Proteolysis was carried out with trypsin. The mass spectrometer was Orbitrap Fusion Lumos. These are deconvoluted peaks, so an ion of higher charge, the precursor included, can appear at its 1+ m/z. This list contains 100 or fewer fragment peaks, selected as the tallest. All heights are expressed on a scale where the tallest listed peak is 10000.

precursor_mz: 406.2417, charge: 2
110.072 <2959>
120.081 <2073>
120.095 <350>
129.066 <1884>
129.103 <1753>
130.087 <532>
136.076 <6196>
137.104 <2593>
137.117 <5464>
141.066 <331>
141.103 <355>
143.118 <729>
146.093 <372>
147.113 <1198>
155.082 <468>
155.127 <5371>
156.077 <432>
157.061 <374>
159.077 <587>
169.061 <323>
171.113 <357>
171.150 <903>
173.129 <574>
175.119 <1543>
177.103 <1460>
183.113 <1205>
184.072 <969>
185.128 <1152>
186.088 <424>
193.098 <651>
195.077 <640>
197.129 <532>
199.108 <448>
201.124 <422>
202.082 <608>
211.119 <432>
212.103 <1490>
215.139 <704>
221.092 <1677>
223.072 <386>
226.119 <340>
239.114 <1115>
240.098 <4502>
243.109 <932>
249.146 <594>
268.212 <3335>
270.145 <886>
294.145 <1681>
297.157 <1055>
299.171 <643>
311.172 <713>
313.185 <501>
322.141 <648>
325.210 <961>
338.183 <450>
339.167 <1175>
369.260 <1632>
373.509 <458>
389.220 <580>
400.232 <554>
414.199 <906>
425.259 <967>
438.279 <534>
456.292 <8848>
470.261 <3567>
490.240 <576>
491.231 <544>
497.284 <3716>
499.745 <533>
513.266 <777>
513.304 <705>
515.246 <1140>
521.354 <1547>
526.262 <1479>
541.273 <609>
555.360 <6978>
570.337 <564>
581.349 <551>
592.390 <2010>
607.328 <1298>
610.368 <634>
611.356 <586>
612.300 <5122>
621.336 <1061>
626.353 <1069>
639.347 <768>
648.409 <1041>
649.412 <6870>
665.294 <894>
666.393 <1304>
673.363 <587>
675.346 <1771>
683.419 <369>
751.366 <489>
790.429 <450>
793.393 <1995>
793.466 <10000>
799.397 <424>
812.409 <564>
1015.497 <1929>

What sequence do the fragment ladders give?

The 2+ precursor at m/z 406.2417 corresponds to a neutral mass of 810.469 Da.

y ladder (C-terminus first), start = water + proton (19.018):
y1 155.127: +136.109 = K(+8.01)
y2 268.212: +113.085 = L/I
y3 369.260: +101.048 = T
y4 456.292: +87.032 = S
y5 555.360: +99.068 = V
y6 683.419: +128.059 = Q
MH+ exceeds the last y ion by 128.06, corresponding to Q

matched_peptide = QQVSTLK[Label:13C(6)15N(2)]; calculated_mass = 810.469 Da. The masses do not tell L from I, so that choice is not read from the ladders.

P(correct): 99%
Fragment assignments: 456.292 is y4+, 555.360 is y5+, 137.117 is y1-H2O+, 155.127 is y1+, 240.098 is b2-NH3+, 268.212 is y2+, 369.260 is y3+, 526.262 is b5-H2O+, 666.393 is y6-NH3+, 339.167 is b3-NH3+, 239.114 is b2-H2O+, 639.347 is b6-H2O+, 438.279 is y4-H2O+, 338.183 is b3-H2O+, 683.419 is y6+